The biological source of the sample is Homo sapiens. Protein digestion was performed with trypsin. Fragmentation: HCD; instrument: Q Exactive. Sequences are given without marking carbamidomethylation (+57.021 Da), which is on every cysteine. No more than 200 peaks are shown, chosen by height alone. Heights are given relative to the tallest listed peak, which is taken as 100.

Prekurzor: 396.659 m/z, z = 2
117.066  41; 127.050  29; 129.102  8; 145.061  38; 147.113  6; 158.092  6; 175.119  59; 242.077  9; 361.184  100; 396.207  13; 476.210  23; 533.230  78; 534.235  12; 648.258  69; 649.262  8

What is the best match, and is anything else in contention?
GSDGDGER - confident

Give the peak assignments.
a2 at 117.066 | b2-H2O at 127.050 | b2 at 145.061 | y1-NH3 at 158.092 | y1 at 175.119 | b3-H2O at 242.077 | y3 at 361.184 | y4 at 476.210 | y5 at 533.230 | y5+i at 534.235 | y6 at 648.258 | y6+i at 649.262